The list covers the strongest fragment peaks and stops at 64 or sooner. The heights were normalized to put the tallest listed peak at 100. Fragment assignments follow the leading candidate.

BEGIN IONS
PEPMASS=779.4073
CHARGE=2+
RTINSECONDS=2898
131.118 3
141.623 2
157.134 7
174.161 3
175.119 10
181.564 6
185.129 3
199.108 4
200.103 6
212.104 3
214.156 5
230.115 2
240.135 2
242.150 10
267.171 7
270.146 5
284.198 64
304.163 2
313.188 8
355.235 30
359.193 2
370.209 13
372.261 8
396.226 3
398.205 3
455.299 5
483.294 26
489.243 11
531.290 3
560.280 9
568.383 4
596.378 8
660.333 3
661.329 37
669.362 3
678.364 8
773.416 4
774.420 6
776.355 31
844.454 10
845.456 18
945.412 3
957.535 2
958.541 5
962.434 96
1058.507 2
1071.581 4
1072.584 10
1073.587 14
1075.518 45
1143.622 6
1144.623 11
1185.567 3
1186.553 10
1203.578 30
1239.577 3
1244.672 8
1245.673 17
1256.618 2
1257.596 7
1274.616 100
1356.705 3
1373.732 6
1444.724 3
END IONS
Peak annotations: 175.119 is y1; 200.103 is int. AQ; 212.104 is int. TAG-H2O; 214.156 is int. K[Acetyl]A-CO; 230.115 is int. TAG; 242.150 is int. K[Acetyl]A; 267.171 is b2-NH3; 284.198 is b2; 304.163 is y2; 313.188 is int. AQI; 355.235 is b3; 370.209 is int. K[Acetyl]AQ; 455.299 is a4; 483.294 is b4; 489.243 is y4; 560.280 is y5; 568.383 is a5; 596.378 is b5; 661.329 is y6; 776.355 is y7; 945.412 is y8-NH3; 962.434 is y8; 1075.518 is y9; 1185.567 is y10-H2O; 1186.553 is y10-NH3; 1203.578 is y10; 1257.596 is y11-NH3; 1274.616 is y11; 1444.724 is y12
Peptide candidates: {"IK[Acetyl]AQIWDTAGQER": "99%"}
Modifications: acetylation on K2
Calculated monoisotopic mass: 1556.7947 Da
Error: +3.4 ppm
Bond coverage: 11 of 12
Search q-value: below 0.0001
Order not fixed by the main ion series: G10-Q11

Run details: Sample origin: Saccharomyces cerevisiae. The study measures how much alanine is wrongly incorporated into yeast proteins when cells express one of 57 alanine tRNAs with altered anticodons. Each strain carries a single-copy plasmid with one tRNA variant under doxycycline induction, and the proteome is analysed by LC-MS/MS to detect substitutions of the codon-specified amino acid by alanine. Recorded for this sample: material: cells; medium: medium lacking leucine and uracil. Protease: trypsin. The spectra come from Orbitrap Eclipse, and fragmentation was by HCD.